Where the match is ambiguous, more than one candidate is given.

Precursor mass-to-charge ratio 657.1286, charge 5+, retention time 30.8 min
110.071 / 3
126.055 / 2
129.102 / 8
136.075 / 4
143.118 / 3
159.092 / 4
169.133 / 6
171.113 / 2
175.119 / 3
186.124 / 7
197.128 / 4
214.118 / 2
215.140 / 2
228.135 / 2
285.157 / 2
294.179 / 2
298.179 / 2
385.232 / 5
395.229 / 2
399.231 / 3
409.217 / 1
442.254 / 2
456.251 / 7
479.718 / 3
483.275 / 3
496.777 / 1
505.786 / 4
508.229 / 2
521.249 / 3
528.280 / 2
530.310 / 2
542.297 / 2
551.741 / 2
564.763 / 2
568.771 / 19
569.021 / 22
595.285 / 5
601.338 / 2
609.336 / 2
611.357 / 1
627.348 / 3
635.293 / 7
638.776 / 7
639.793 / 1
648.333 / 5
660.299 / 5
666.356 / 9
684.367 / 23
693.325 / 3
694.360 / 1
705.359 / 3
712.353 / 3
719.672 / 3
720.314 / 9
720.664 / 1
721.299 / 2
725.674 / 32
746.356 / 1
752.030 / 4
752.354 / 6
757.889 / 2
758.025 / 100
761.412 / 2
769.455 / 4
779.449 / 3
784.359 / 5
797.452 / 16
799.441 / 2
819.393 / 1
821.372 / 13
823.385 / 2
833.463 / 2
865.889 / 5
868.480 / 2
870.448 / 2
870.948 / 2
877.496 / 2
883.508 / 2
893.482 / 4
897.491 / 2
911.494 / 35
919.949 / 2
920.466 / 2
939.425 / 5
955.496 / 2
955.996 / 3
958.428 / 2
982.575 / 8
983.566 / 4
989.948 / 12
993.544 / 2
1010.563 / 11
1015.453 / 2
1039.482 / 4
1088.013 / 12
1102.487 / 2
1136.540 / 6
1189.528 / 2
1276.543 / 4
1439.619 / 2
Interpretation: ELREVGINVPPVTFYKYSSSGHWNNTMR, 99%
Modified residues: none
Molecular formula: C147H221N41O43S
Calculated mass: 3280.6088 Da
Precursor mass error: -0.7 ppm
Matched intensity: 76%
Cleavages seen: 23 of 27
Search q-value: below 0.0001
Measured neutral mass: 3280.607 Da
Identified fragments:
175.119 → y1
521.249 → y4
635.293 → y5
821.372 → y6
958.428 → y7
479.718 → y7 2+
1015.453 → y8
508.229 → y8 2+
1102.487 → y9
551.741 → y9 2+
1189.528 → y10
1276.543 → y11
638.776 → y11 2+
1439.619 → y12
720.314 → y12 2+
784.359 → y13 2+
865.889 → y14 2+
939.425 → y15 2+
989.948 → y16 2+
660.299 → y16 3+
1039.482 → y17 2+
693.325 → y17 3+
1088.013 → y18 2+
725.674 → y18 3+
1136.540 → y19 2+
758.025 → y19 3+
399.231 → b3
528.280 → b4
627.348 → b5
684.367 → b6
797.452 → b7
911.494 → b8
456.251 → b8 2+
1010.563 → b9
505.786 → b9 2+
609.336 → b5-H2O
666.356 → b6-H2O
779.449 → b7-H2O
893.482 → b8-H2O
993.544 → b9-NH3
496.777 → b9-H2O 2+
215.140 → a2
769.455 → a7
982.575 → a9
143.118 → internal GI-CO
169.133 → internal VP-CO
171.113 → internal GI
186.124 → internal NV-CO
197.128 → internal VP
214.118 → internal NV
228.135 → internal IN
285.157 → internal GIN
294.179 → internal VPP
395.229 → internal PPVT
542.297 → internal PPVTF
705.359 → internal PPVTFY
110.071 → imm. H
136.075 → imm. Y
159.092 → imm. W

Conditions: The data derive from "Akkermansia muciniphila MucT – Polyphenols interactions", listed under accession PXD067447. Organism: Akkermansia muciniphila ATCC BAA-835. Sample details: strain: MucT (ATCC BAA-835); material: cells; medium: basal medium; treatment: vehicle control; time: 21 h. The protease here was trypsin. The measurements used Orbitrap Exploris 480 as the mass spectrometer and HCD for fragmentation.